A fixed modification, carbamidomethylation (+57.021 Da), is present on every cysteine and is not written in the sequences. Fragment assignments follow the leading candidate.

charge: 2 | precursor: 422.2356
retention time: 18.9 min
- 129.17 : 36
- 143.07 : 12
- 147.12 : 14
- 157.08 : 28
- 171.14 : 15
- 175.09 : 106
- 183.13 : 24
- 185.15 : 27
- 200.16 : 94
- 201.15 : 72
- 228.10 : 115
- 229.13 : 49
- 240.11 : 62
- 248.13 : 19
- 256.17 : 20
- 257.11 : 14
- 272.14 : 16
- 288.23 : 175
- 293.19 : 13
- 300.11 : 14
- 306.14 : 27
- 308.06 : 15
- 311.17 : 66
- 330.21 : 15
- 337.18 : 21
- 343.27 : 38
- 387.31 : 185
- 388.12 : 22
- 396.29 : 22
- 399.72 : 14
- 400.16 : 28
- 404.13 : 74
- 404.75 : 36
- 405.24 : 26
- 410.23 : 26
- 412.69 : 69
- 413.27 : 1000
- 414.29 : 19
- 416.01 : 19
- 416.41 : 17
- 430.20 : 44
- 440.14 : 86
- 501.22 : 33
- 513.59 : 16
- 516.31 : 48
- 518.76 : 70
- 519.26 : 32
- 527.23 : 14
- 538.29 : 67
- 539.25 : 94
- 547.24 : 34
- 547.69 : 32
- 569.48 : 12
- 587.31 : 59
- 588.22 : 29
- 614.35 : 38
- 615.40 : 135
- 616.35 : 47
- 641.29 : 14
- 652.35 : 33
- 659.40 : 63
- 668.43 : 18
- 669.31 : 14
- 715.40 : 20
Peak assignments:
ion	m/z
y1 +R	175.09
y4 +SAP	430.20
y7 +ASA	659.40
b2 +AL	185.15
b3 +A	256.17
b5-H2O	396.29
a3	228.10
prec-H2O(2+)	413.27
ID: ALASASAPR
Conf.: 75%
Runners-up: AEAAAAALR, probability 15%; QQAEVLR, probability 5%
More than one peptide fits the precursor and some of the fragments.
Measured neutral mass: 842.457 Da

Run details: The sample was prepared from Prymnesium parvum. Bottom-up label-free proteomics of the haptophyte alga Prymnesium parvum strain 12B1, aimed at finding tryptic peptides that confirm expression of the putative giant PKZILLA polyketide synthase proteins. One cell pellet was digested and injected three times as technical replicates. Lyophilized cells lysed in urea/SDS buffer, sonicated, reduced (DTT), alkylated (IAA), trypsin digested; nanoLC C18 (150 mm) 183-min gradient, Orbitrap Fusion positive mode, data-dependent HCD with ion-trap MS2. Sample details: strain: 12B1; material: lyophilized cell pellet; extract: tryptic peptides (urea/SDS lysate). Digestion protease: trypsin. How were the spectra acquired? On Orbitrap Fusion, using CID. Fragment m/z values are accurate only to about 0.5.